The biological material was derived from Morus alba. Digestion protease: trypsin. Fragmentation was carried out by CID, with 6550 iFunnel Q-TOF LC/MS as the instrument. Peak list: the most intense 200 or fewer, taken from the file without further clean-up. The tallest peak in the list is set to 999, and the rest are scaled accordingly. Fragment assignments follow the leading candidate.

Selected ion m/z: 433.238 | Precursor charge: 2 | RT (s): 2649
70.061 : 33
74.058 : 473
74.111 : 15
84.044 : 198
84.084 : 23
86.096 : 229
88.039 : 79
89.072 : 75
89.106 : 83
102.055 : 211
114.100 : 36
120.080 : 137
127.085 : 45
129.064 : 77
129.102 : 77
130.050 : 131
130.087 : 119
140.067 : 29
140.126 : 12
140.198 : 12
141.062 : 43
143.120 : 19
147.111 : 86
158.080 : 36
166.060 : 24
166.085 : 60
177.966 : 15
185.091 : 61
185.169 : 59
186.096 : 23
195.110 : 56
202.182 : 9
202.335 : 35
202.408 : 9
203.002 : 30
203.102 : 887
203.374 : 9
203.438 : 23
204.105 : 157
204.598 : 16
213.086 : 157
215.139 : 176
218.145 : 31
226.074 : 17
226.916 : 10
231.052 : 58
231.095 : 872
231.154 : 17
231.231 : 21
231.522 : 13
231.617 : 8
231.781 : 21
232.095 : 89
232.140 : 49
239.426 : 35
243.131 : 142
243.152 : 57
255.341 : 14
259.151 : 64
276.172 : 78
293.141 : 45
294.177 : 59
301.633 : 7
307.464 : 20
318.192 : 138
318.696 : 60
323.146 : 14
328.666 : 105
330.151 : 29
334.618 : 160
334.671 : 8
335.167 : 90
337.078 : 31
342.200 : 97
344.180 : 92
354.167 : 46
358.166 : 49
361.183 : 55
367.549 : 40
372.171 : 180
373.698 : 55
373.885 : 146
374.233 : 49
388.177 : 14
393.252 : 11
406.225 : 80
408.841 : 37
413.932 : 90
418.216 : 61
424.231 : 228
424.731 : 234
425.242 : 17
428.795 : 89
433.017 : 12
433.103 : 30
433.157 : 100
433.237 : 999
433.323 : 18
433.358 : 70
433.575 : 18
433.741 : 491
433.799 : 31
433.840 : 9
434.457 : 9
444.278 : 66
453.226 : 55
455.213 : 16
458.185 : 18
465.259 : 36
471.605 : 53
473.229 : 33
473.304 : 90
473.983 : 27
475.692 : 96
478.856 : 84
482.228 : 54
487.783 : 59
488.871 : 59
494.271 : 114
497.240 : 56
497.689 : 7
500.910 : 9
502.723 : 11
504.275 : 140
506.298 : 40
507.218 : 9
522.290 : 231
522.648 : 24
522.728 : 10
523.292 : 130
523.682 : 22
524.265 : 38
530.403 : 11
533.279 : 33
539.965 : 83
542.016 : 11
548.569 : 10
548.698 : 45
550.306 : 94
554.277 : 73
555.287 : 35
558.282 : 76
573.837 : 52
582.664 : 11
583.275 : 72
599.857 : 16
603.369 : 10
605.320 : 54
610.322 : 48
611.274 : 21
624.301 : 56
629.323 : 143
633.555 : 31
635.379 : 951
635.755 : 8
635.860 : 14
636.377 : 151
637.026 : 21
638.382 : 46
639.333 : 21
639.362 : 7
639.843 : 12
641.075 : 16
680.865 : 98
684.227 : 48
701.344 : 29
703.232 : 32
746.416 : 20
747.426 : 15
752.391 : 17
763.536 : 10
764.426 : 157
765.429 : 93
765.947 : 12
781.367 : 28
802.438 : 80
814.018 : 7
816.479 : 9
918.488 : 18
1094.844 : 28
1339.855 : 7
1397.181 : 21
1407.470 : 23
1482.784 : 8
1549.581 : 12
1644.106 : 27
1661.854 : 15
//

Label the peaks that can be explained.
- 433.237: parent²⁺
- 635.379: y5
- 203.102: a2
- 231.095: b2
- 74.058: a1
- 424.731: parent-NH3²⁺
- 522.290: y4
- 86.096: imm(L/I)
- 424.231: parent-H2O²⁺
- 102.055: imm(E)
- 84.044: imm(E-H2O)
- 215.139: EI-CO internal
- 213.086: b2-H2O
- 204.105: a2 M+1
- 764.426: y6
- 636.377: y5 M+1
- 243.131: EI internal
- 504.275: y4-H2O
- 318.192: y5²⁺
- 120.080: imm(F)
- 523.292: y4 M+1
- 130.087: y1-NH3
- 342.200: IEV internal
- 765.429: y6 M+1
- 344.180: b3
- 147.111: y1
- 276.172: y2-H2O
- 129.102: y1-H2O
- 554.277: b5-H2O
- 318.696: y5²⁺ M+1
- 294.177: y2
- 473.229: b4
- 701.344: b6-H2O
- 746.416: y6-H2O
- 455.213: b4-H2O
- 747.426: y6-H2O M+1
- 393.252: y3

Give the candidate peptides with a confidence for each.
TEIEVFK
Probability correct: 0.99
Runners-up: none close

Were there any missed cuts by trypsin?
It has none.

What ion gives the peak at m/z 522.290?
The peak at m/z 522.290 comes from y4, that is, the last 4 residues (EVFK), charge 1+.

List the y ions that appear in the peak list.
y1, y2, y3, y4, y5 and y6.

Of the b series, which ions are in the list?
b2, b3 and b4.